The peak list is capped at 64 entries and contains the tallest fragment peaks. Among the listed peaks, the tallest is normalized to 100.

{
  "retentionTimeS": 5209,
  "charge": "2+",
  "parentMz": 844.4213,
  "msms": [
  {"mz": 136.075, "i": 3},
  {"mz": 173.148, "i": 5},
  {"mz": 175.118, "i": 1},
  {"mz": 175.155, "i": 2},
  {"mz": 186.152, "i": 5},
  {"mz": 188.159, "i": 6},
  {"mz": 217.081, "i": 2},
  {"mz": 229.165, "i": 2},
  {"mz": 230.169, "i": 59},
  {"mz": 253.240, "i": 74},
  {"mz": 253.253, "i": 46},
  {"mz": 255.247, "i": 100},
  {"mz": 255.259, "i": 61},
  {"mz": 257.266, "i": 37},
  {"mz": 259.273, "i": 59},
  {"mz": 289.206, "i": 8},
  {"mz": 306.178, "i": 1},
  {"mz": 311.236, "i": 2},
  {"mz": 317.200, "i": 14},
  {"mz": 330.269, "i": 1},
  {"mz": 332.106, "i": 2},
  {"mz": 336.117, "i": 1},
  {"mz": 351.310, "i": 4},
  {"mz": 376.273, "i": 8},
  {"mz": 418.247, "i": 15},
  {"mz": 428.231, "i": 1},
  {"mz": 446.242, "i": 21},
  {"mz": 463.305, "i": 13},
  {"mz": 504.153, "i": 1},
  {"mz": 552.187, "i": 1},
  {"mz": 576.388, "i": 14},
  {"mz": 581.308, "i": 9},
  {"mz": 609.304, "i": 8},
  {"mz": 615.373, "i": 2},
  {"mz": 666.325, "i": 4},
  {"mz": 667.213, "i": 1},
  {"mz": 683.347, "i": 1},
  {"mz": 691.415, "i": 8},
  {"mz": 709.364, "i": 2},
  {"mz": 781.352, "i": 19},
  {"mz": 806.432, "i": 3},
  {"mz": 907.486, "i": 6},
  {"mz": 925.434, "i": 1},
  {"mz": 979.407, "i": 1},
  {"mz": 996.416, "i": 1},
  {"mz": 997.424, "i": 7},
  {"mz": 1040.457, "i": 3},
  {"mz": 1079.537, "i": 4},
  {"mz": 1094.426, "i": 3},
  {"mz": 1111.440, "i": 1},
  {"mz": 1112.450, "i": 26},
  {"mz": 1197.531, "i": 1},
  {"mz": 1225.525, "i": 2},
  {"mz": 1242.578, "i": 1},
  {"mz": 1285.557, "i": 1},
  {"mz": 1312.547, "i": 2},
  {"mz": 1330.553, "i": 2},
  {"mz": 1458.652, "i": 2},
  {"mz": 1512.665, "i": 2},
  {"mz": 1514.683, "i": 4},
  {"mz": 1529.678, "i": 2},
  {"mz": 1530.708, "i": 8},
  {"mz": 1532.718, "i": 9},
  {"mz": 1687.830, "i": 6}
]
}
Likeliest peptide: [TMT6plex]-SEYGDTDDISK[TMT6plex]
Posterior probability: 0.99
Modified residues: a TMT 6/10/11-plex tag on the N-terminus and a TMT 6/10/11-plex tag on K11 | Theoretical neutral mass: 1686.8354 Da | Precursor mass error: -4.4 ppm | Bond coverage: 9 of 10 | Protein: methylmalonyl-CoA mutase (MGAL_10B076692, A0A8B6HIH7)
Matched peaks:
  376.273 y1
  463.305 y2
  576.388 y3
  691.415 y4
  907.486 y6
  1079.537 y8
  317.200 b1
  446.242 b2
  609.304 b3
  666.325 b4
  781.352 b5
  997.424 b7
  1112.450 b8
  1225.525 b9
  428.231 b2-H2O
  979.407 b7-H2O
  289.206 a1
  418.247 a2
  581.308 a3
  1687.830 prec
  332.106 int(DTD)
  336.117 int(YGD)
  136.075 imm Y
  230.169 whole tag

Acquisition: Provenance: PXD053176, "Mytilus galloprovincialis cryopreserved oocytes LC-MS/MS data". Taxonomy: Mytilus galloprovincialis. Protein cleavage by trypsin. What were the spectra measured on? LTQ Orbitrap Elite.